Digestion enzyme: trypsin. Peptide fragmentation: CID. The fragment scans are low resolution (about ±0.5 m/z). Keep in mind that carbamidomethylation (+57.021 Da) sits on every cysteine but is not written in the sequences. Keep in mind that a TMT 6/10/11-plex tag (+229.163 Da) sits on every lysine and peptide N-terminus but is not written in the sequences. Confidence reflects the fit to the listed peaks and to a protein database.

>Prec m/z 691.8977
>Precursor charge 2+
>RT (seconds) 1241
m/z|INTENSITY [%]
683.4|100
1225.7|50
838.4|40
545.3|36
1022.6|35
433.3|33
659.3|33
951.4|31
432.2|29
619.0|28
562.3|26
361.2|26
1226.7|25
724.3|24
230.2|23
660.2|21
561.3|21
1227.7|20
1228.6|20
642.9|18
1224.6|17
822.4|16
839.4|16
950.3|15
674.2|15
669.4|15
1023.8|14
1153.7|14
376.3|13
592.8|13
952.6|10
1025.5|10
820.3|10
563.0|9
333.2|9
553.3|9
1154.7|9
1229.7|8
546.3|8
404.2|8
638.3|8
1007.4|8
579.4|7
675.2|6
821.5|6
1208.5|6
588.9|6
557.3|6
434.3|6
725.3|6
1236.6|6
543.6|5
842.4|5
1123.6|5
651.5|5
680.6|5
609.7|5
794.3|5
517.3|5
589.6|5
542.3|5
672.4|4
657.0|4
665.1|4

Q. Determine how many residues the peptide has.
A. Peptide length = 8 residues.

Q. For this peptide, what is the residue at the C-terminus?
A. Lysine (K).

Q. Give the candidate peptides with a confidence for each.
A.
* MALNYQGK - 0.99

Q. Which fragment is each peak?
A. a1 = 333.2; b1 = 361.2; y1 = 376.3; a2 = 404.2; b2 = 432.2; y2 = 433.3; y2 M+1 = 434.3; a3 = 517.3; b3 = 545.3; b3 M+1 = 546.3; y3 = 561.3; b4 = 659.3; y4 = 724.3; y4 M+1 = 725.3; a5 = 794.3; b5 = 822.4; y5 = 838.4; y5 M+1 = 839.4; b6 = 950.3; y6 = 951.4; y6 M+1 = 952.6; b7 = 1007.4; y7 = 1022.6

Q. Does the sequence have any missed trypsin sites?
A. No missed cleavages.

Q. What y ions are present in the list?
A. y1, y2, y3, y4, y5, y6 and y7.

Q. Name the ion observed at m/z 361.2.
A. You are looking at b1 at m/z 361.2, which corresponds to the first residue (M), charge 1+.

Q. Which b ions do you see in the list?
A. b1, b2, b3, b4, b5, b6 and b7.